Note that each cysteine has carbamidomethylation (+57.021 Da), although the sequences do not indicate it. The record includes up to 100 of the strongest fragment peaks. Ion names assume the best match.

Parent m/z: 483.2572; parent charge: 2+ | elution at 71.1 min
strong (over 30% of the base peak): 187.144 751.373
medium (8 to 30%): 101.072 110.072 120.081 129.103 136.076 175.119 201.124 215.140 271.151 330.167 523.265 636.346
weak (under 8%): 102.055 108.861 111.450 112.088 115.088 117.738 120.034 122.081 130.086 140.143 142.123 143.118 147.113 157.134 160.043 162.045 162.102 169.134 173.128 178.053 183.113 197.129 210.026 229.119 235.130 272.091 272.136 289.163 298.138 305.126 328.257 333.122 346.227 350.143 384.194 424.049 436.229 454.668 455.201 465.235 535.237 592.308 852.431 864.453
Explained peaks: 175.119 = y(1) +R; 289.163 = y(2) +N; 436.229 = y(3) +F; 523.265 = y(4) +S; 636.346 = y(5) +L; 751.373 = y(6) +D; 864.453 = y(7) +L; 215.140 = b(2) +TL; 330.167 = b(3) +D; 271.151 = y(2)-H2O; 272.136 = y(2)-NH3; 197.129 = b(2)-H2O; 187.144 = a(2); 173.128 = internal LS-CO; 183.113 = internal LS-H2O; 201.124 = internal LS; 229.119 = internal LD; 112.088 = immonium R-NH3; 120.081 = immonium F
Peptide matches:
#1 TLDLSFNR, 0.99
PTMs: none; Molecular formula: C42H68N12O14; Monoisotopic mass: 964.4978 Da; Mass error: +2.1 ppm; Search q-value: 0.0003; Precursor neutral mass: 964.500 Da

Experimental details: The origin of the sample is Rosa x damascena. Proteins were subjected to digestion with trypsin. Mass spectrometer used: Q Exactive.